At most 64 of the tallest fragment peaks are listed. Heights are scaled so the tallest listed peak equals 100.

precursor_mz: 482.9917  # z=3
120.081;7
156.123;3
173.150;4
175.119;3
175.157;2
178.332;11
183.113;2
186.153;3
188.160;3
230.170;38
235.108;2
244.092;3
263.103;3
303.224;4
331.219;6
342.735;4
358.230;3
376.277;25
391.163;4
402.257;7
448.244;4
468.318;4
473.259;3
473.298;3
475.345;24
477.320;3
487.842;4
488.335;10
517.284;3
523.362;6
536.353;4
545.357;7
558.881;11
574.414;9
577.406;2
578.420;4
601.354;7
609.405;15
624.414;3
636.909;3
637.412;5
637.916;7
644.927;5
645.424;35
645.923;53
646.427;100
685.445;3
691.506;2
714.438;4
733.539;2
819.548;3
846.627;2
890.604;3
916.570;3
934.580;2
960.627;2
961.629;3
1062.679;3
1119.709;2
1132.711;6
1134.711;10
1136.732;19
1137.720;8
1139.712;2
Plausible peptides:
- (tmt)-TAAQLK(tmt)K(tmt) (99%)
Formula: C57[13C]12H122N13[15N]3O16; Monoisotopic mass: 1445.9538 Da; Explained intensity: 23%; From protein: Valine--tRNA ligase (VARS1, P26640); Position in protein: 230-236; Protein's organism: Homo sapiens; Observed mass: 1445.953 Da; Stretches of unproven order: none
Explained peaks: 230.170 (cleaved tag), 376.277 (y1), 558.881 (y6++), 601.354 (b4), 402.257 (b2), 331.219 (b1), 523.362 (y5++), 536.353 (b6++), 487.842 (y4++), 714.438 (b5), 303.224 (a1), 477.320 (precursor-NH3+++), 473.298 (b3), 733.539 (y2), 846.627 (y3)

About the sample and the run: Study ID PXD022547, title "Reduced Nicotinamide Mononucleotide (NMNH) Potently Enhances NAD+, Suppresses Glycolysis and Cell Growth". Biological source: Homo sapiens. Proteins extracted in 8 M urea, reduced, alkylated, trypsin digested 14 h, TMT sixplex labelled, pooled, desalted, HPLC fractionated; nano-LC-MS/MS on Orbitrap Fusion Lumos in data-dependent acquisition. Sample details: material: cultured cells. Digestion enzyme: trypsin. The fragmentation method was HCD, and the measurements were made on Orbitrap Fusion Lumos.